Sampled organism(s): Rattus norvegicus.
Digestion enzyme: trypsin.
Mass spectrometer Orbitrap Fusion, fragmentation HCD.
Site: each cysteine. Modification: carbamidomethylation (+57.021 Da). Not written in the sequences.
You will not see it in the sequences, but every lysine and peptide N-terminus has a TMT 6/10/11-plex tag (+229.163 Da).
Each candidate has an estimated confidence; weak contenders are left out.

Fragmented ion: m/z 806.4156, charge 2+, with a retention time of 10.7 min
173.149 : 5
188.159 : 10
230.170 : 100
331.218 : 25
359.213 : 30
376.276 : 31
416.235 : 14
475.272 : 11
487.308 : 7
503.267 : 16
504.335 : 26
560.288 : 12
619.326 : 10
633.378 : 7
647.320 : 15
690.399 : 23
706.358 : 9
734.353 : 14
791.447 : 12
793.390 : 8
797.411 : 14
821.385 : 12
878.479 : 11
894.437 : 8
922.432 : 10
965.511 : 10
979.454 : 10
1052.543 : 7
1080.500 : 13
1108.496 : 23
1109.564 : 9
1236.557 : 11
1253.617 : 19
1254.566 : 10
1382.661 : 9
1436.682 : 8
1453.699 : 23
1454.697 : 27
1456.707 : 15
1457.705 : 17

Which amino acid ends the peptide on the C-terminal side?
K (lysine).

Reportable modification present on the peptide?
No, nothing to report.

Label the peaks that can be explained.
| m/z | ion |
|---|---|
| 376.276 | y1 |
| 504.335 | y2 |
| 633.378 | y3 |
| 690.399 | y4 |
| 791.447 | y5 |
| 878.479 | y6 |
| 965.511 | y7 |
| 1052.543 | y8 |
| 1109.564 | y9 |
| 1253.617 | y11 |
| 359.213 | b1 |
| 416.235 | b2 |
| 503.267 | b3 |
| 560.288 | b4 |
| 647.320 | b5 |
| 734.353 | b6 |
| 821.385 | b7 |
| 922.432 | b8 |
| 979.454 | b9 |
| 1108.496 | b10 |
| 1236.557 | b11 |
| 487.308 | y2-NH3 |
| 331.218 | a1 |
| 475.272 | a3 |
| 619.326 | a5 |
| 706.358 | a6 |
| 793.390 | a7 |
| 894.437 | a8 |
| 1080.500 | a10 |
| 797.411 | precursor-H2O 2+ |
| 230.170 | cleaved tag |

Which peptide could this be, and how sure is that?
EGSGSSSTGEQK
Conf.: 99%

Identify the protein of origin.
Stress-70 protein, mitochondrial (Hspa9, P48721), residues 660 to 671.

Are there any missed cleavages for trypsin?
Zero.

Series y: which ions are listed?
y1, y2, y3, y4, y5, y6, y7, y8, y9 and y11.

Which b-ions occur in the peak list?
b1, b2, b3, b4, b5, b6, b7, b8, b9, b10 and b11.